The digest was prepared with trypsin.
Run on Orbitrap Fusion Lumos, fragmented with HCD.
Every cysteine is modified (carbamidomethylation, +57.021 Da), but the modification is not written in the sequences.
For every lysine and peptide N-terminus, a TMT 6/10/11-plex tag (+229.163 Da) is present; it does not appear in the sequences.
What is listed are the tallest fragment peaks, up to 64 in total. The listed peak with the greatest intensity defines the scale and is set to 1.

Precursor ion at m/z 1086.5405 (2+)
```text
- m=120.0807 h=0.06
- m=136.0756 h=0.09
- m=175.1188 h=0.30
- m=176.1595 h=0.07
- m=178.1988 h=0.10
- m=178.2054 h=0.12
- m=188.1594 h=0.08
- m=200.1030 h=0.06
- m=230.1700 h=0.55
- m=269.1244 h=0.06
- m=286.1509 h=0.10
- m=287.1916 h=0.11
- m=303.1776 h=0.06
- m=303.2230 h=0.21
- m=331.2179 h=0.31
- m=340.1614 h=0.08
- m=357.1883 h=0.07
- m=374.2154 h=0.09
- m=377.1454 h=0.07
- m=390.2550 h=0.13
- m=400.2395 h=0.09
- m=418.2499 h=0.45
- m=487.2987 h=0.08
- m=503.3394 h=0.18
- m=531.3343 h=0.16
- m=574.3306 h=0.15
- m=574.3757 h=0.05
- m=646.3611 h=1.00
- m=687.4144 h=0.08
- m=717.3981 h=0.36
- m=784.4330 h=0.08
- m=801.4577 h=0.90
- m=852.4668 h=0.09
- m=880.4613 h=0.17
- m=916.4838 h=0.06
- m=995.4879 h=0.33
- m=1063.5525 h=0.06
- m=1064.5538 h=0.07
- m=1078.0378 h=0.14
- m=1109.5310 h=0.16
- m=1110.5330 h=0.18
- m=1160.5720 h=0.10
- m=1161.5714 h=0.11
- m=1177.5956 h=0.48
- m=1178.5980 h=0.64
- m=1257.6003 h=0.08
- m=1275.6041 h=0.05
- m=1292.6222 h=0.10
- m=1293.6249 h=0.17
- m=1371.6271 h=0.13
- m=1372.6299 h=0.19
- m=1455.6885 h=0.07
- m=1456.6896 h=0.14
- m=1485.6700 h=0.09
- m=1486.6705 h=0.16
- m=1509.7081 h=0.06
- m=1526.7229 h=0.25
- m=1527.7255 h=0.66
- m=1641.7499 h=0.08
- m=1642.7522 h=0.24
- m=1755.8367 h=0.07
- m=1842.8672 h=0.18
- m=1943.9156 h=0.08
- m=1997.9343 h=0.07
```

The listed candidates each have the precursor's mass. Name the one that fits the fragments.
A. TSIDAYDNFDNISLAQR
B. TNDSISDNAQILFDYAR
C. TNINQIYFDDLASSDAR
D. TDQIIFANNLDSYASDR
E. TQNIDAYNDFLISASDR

A - TSIDAYDNFDNISLAQR.

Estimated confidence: 0.99
Peak assignments: 646.3611 b_4; 801.4577 y_7; 1178.5980 y_10 isotope; 230.1700 cleaved tag; 1177.5956 y_10; 418.2499 b_2; 717.3981 b_5; 995.4879 b_7; 331.2179 b_1; 175.1188 y_1; 1526.7229 y_13; 303.2230 a_1; 1372.6299 b_10 isotope; 1110.5330 b_8 isotope; 503.3394 a_3; 880.4613 b_6; 1486.6705 b_11 isotope; 531.3343 b_3; 1109.5310 b_8; 574.3306 y_5; 1078.0378 precursor-NH3 2+; 1371.6271 b_10; 390.2550 a_2; 1161.5714 y_10-NH3 isotope; 1160.5720 y_10-NH3; 1292.6222 y_11; 286.1509 y_2-NH3; 1485.6700 b_11; 400.2395 b_2-H2O; 136.0756 Imm-Y; 374.2154 y_3; 852.4668 a_6; 784.4330 y_7-NH3; 1641.7499 y_14; 687.4144 y_6; 487.2987 y_4; 357.1883 y_3-NH3; 1064.5538 y_9 isotope; 377.1454 int. DNF; 1455.6885 y_12; 303.1776 y_2; 1063.5525 y_9; 1509.7081 y_13-NH3; 200.1030 int. AQ; 916.4838 y_8; 120.0807 Imm-F; 1275.6041 y_11-NH3